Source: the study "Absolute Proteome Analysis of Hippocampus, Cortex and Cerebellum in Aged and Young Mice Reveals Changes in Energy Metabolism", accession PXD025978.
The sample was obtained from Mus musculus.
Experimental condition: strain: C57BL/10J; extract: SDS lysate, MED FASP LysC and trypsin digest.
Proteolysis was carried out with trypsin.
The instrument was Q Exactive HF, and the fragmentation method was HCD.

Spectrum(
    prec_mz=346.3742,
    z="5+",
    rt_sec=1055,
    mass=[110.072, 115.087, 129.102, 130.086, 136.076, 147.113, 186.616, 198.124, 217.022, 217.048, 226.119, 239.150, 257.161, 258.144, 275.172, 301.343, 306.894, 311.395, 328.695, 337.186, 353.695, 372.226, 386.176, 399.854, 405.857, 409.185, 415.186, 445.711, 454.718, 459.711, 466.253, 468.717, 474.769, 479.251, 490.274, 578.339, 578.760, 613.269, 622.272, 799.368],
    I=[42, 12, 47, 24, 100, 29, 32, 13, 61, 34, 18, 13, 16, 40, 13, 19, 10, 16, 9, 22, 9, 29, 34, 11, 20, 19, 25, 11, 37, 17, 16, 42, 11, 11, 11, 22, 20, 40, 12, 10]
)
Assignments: Y immonium 136.076, y1-H2O 129.102, b8²⁺ 468.717, H immonium 110.072, y2-NH3 258.144, b11-H2O²⁺ 613.269, b10³⁺ 386.176, y3²⁺ 186.616, y3 372.226, y1 147.113, b11³⁺ 415.186, y1-NH3 130.086, b10²⁺ 578.760, int(PQ) 226.119, b8-H2O²⁺ 459.711, y2-H2O 257.161, y2 275.172, int(PQ-CO) 198.124, b11²⁺ 622.272, b7 799.368
Possible identities: {"DSHTRTTHYGSLPQK": "confident, 99%"}
Chemical formula: C73H114N24O25 | Theoretical neutral mass: 1726.8387 Da | Error: -2.4 ppm | Backbone bonds with an ion: 7 of 14 | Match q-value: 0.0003 | Protein match: Myelin basic protein (Mbp, P04370) | Residues: 191-205 | Species: Mus musculus | Precursor neutral mass: 1726.835 Da | Stretches of unproven order: D1-T7, Y9-G10